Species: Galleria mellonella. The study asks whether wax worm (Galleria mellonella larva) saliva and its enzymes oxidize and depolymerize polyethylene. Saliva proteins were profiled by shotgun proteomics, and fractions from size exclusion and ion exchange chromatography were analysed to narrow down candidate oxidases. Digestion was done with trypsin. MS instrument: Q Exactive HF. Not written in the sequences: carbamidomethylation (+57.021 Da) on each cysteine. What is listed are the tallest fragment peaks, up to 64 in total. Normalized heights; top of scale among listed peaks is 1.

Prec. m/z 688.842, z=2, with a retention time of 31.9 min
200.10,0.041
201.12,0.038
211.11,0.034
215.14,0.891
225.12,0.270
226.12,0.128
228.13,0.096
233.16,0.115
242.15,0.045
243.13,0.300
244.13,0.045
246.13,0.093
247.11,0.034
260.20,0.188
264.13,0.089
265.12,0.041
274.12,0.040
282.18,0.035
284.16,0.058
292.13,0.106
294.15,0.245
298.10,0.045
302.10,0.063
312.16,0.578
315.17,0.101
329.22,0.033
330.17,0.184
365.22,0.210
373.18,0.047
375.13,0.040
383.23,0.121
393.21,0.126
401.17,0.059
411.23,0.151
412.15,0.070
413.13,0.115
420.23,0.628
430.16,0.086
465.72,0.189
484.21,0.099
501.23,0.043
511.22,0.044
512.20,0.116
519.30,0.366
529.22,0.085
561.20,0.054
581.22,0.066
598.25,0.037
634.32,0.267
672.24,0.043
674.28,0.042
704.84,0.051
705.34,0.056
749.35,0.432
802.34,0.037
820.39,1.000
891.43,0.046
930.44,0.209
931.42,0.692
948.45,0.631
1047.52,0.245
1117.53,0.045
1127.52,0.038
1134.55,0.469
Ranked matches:
1. ELSVQADDVCLK - almost certain, 99%
PTMs: only the fixed ones
Calculated mass: 1375.6653 Da
Bonds covered: 9 of 11
Neutral mass: 1375.669 Da
Order not fixed by the main ion series: E1-L2, L11-K12
Fragment matches:
* 820.39 = y(7)
* 215.14 = a(2)
* 931.42 = y(8)-NH3
* 948.45 = y(8)
* 420.23 = y(3)
* 312.16 = b(3)-H2O
* 1134.55 = y(10)
* 749.35 = y(6)
* 519.30 = y(4)
* 243.13 = b(2)
* 225.12 = b(2)-H2O
* 634.32 = y(5)
* 1047.52 = y(9)
* 930.44 = y(8)-H2O
* 465.72 = y(8)-H2O^2+
* 260.20 = y(2)
* 330.17 = b(3)
* 411.23 = b(4)-H2O
* 315.17 = int SVQ
* 228.13 = int VQ
* 246.13 = int CL-CO
* 430.16 = int QADD
* 302.10 = int ADD
* 401.17 = int ADDV
* 1117.53 = y(10)-NH3
* 200.10 = int QA
* 274.12 = int CL
* 375.13 = int DVC
* 201.12 = int LS